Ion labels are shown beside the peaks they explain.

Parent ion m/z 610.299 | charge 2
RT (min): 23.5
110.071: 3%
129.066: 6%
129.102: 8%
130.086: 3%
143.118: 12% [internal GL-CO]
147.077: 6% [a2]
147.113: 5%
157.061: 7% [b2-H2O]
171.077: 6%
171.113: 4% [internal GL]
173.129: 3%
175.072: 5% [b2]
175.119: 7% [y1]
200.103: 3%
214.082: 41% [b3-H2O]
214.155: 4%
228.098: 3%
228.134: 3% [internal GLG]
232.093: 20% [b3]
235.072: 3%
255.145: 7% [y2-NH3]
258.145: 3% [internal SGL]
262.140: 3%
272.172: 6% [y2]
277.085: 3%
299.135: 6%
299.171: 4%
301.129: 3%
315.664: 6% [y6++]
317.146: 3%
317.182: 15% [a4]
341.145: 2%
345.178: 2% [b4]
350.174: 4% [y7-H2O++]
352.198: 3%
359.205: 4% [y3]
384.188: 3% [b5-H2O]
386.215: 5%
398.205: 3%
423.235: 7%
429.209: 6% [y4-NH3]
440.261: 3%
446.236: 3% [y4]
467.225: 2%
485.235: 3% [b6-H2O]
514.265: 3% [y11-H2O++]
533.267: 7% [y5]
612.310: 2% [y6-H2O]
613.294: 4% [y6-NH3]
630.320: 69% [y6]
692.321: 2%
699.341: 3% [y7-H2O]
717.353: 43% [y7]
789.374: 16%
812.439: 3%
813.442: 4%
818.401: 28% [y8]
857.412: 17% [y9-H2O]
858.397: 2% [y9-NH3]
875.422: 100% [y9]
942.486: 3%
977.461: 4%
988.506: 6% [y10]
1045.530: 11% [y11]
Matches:
* SSGLGTSPSSSPR (confident, 99%)
Chemical formula: C48H82N16O21 | Bonds covered: 11 of 12 | Protein match: Synaptojanin-1 (SYNJ1, O43426) | Protein positions: 1035-1047 | Organism: Homo sapiens | Neutral mass: 1218.583 Da | Residues whose order the peaks leave open: none

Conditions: This one is from Homo sapiens. The sample: clinical group: histologically normal; time: adult; material: frontal cortex; extract: basic reversed-phase peptide fractionation; method: basic reversed-phase fractionation, LTQ Orbitrap Elite; fraction: 14. Precursor fragmentation: HCD.